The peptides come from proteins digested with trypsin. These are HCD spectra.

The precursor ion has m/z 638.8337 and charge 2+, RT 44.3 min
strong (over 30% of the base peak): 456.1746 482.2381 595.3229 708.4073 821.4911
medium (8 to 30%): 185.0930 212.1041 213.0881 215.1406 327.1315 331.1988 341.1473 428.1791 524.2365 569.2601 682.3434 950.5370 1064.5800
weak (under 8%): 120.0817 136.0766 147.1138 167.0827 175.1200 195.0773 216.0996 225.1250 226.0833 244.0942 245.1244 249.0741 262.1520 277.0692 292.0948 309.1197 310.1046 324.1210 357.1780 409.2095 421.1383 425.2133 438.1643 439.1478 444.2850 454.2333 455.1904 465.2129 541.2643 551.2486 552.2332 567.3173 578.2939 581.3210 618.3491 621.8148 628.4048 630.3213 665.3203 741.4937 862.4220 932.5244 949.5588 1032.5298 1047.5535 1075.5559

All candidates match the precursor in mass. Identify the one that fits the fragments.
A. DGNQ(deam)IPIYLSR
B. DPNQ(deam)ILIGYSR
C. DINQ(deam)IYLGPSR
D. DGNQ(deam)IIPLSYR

Best fit: B

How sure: 0.99
Assigned peaks: 175.1200 is y1 +R; 262.1520 is y2 +S; 425.2133 is y3 +Y; 482.2381 is y4 +G; 595.3229 is y5 +I; 708.4073 is y6 +L; 821.4911 is y7 +I; 950.5370 is y8 +Q(deam); 1064.5800 is y9 +N; 581.3210 is y10++ +P; 213.0881 is b2 +DP; 327.1315 is b3 +N; 456.1746 is b4 +Q(deam); 569.2601 is b5 +I; 682.3434 is b6 +L; 245.1244 is y2-NH3; 465.2129 is y4-NH3; 578.2939 is y5-NH3; 932.5244 is y8-H2O; 1047.5535 is y9-NH3; 195.0773 is b2-H2O; 309.1197 is b3-H2O; 310.1046 is b3-NH3; 438.1643 is b4-H2O; 439.1478 is b4-NH3; 551.2486 is b5-H2O; 552.2332 is b5-NH3; 665.3203 is b6-NH3; 185.0930 is a2; 428.1791 is a4; 541.2643 is a5; 630.3213 is parent-NH3++; 212.1041 is int(PN); 216.0996 is int(NQ(deam)-CO); 244.0942 is int(NQ(deam)); 341.1473 is int(PNQ(deam)); 357.1780 is int(NQ(deam)I); 454.2333 is int(PNQ(deam)I); 567.3173 is int(PNQ(deam)IL); 136.0766 is immonium Y